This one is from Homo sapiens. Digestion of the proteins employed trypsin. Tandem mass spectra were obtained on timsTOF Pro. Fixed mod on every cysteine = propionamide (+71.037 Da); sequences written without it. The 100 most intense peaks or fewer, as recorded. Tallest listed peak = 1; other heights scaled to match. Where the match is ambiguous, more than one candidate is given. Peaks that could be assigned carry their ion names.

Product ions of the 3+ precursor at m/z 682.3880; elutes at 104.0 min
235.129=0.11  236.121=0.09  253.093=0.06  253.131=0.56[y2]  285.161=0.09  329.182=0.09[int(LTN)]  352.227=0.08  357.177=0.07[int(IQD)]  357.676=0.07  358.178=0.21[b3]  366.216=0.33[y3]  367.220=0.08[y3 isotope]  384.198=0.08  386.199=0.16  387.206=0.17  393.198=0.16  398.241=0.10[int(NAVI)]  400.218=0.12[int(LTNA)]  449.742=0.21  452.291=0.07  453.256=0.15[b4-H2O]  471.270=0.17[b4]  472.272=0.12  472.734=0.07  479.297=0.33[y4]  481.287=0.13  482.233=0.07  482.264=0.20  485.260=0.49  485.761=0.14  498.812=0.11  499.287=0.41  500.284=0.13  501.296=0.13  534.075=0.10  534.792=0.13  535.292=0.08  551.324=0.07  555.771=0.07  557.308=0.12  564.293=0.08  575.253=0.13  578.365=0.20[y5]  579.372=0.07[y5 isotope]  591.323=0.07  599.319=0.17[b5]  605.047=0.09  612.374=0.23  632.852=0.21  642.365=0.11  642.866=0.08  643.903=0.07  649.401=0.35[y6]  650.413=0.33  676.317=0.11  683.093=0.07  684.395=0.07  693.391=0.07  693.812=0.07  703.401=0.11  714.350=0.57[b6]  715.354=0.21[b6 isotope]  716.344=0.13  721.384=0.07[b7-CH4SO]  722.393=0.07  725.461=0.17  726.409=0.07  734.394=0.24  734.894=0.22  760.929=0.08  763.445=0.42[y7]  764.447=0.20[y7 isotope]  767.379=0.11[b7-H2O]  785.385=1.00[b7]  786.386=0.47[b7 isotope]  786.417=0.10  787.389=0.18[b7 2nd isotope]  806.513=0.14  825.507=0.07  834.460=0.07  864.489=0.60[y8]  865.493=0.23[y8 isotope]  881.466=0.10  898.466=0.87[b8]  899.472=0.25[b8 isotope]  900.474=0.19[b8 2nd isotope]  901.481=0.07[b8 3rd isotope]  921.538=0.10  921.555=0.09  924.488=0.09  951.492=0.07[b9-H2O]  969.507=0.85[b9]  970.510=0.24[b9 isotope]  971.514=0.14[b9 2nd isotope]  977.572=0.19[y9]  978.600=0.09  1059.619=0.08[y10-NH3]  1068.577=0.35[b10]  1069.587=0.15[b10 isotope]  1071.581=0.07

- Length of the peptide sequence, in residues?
  A total of 19 residues.

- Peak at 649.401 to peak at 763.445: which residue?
  The separation is 114.044, consistent with asparagine (N) at residue mass 114.043.

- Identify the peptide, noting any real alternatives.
  M(ox)PIIQDALAVLTNAVIIPH
Probability: 98%